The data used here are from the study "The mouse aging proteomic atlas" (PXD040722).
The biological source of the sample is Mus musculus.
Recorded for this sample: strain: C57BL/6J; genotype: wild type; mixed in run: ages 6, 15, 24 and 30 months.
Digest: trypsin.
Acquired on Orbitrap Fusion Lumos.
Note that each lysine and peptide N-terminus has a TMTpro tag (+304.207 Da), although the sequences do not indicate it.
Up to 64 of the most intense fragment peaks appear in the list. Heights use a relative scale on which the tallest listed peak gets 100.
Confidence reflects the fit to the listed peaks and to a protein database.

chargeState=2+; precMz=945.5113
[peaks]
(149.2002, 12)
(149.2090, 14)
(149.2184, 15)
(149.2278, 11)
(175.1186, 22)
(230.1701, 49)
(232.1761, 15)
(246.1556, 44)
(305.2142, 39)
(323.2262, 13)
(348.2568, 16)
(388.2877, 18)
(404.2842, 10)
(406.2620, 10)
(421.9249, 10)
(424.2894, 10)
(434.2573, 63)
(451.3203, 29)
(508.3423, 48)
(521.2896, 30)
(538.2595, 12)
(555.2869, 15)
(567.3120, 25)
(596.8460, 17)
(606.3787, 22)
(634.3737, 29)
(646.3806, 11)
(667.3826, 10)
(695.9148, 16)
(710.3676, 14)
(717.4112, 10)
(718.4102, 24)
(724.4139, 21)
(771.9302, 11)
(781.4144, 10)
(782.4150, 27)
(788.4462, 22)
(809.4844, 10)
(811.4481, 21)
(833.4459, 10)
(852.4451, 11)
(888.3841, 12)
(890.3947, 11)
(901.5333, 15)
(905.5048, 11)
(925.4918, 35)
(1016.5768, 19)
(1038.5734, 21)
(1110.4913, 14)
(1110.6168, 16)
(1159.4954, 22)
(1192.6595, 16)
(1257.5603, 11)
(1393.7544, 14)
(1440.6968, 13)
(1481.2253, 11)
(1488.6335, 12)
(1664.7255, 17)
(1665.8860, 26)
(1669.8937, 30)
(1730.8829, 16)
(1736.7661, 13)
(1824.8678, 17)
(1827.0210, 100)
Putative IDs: {"ESLM[Oxidation]ALNSSEGK": "99%"}
PTMs: oxidation on M4
Chemical formula: C67[13C]14H138N16[15N]4O28S
Monoisotopic mass: 1889.0061 Da
Precursor error: +1.0 ppm
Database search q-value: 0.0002
From protein: Nesprin-2 (Syne2, Q6ZWQ0)
Position in protein: 2052-2063
Peak assignments: y_1 (451.3203), y_2 (508.3423), y_4 (724.4139), y_5 (811.4481), y_6 (925.4918), y_7 (1038.5734), b_1 (434.2573), b_2 (521.2896), b_3 (634.3737), b_4 (781.4144), b_5 (852.4451), b_4-CH4SO (717.4112), b_5-CH4SO (788.4462), b_6-CH4SO (901.5333), a_1 (406.2620), a_3 (606.3787), intact tag (305.2142)